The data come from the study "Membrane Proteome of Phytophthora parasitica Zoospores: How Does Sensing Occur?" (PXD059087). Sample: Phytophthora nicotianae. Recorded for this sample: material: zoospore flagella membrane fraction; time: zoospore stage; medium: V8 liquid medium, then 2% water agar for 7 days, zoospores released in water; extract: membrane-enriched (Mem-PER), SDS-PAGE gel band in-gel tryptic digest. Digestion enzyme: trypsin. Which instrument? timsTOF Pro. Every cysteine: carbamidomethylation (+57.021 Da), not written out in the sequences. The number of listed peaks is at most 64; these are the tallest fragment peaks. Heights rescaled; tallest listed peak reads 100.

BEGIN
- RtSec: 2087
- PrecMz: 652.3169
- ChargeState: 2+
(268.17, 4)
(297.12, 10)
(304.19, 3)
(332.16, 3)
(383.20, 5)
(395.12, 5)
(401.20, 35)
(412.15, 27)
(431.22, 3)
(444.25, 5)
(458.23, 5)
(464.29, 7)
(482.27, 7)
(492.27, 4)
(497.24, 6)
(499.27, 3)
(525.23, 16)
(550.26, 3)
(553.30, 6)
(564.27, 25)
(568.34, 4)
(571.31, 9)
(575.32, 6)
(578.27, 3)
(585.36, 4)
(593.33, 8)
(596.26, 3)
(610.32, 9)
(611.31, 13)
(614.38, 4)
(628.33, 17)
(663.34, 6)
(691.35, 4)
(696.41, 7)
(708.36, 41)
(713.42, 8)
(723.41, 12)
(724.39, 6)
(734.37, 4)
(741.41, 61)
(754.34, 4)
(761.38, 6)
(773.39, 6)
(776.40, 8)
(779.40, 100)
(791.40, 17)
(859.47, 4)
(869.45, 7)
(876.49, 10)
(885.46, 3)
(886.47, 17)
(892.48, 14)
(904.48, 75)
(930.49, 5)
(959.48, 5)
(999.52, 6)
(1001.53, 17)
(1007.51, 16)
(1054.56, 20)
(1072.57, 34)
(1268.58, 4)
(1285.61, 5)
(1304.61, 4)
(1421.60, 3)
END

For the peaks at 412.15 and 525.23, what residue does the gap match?
Measured gap 113.08 versus residue mass 113.08: a match to leucine or isoleucine (L/I).

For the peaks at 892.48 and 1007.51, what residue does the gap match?
That is a gap of 115.03, so it matches aspartate (D) (residue mass 115.03).

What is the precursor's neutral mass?
Neutral mass = 2 × (m/z − 1.00728) = 1302.619 Da.

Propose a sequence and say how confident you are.
* [-17.0265]-QGQDLADEFGIK, 99%

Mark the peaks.
464.29 = y4, 593.33 = y5, 708.36 = y6, 779.40 = y7, 892.48 = y8, 1007.51 = y9, 297.12 = b3, 412.15 = b4, 525.23 = b5, 596.26 = b6, 575.32 = y5-H2O, 761.38 = y7-H2O, 395.12 = b4-NH3